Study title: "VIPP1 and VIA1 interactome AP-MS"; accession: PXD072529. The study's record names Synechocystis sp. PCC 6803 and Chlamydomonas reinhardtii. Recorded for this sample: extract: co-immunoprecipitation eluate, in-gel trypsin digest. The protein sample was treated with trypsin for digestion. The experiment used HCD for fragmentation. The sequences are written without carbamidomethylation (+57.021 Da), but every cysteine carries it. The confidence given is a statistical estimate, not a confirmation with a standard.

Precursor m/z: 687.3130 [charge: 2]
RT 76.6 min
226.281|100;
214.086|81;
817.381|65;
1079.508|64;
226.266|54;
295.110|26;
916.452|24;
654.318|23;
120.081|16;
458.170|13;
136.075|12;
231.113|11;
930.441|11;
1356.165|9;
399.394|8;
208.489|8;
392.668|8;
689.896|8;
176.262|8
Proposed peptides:
#1 FM[Oxidation]YVYGFTSSR	0.90
PTMs: oxidation on M2 | Elemental formula: C64H88N14O18S | Precursor error: -0.5 ppm | Matched intensity: 46% | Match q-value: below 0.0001 | Taxon: Chlamydomonas reinhardtii
Peak annotations: 120.081 Imm-F; 136.075 Imm-Y; 231.113 b2-CH4SO; 295.110 b2; 458.170 b3; 654.318 y6; 817.381 y7; 916.452 y8; 1079.508 y9